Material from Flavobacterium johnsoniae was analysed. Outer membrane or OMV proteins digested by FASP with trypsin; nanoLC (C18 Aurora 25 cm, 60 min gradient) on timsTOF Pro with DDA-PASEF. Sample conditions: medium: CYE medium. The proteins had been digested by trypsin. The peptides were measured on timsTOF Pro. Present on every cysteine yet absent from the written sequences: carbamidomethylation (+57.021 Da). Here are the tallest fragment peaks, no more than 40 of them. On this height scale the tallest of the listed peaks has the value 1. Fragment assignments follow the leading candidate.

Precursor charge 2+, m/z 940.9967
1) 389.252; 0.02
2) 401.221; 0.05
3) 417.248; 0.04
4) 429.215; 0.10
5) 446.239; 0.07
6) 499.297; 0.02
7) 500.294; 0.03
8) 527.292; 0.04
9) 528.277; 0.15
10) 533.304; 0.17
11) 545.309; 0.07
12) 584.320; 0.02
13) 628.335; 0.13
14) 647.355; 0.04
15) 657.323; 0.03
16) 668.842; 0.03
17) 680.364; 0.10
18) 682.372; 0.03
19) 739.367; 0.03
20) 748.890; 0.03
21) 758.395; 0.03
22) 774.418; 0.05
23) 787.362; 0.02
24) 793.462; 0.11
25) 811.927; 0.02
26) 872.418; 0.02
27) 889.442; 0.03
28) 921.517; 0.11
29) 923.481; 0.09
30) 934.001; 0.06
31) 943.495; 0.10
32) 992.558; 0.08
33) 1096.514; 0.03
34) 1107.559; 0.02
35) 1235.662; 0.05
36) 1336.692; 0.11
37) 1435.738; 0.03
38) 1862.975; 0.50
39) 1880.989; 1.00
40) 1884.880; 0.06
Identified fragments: 389.252 y3 | 417.248 LGFV internal | 429.215 b4-NH3 | 446.239 b4 | 527.292 b5-H2O | 528.277 b5-NH3 | 533.304 y5 | 545.309 b5 | 628.335 b6-H2O | 668.842 y12²⁺ | 680.364 y6 | 774.418 b7 | 793.462 y7 | 811.927 y15-NH3²⁺ | 872.418 b8-NH3 | 889.442 b8 | 921.517 y8 | 992.558 y9 | 1107.559 y10 | 1235.662 y11 | 1336.692 y12 | 1435.738 b13 | 1880.989 prec
Matches: {"QLGFVTQDAQLFSGTIR": "99%"}
Modified residues: none
Chemical formula: C84H133N23O26
Calculated mass: 1879.9792 Da
Backbone bonds with an ion: 11 of 16
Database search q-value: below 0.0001
Measured neutral mass: 1879.979 Da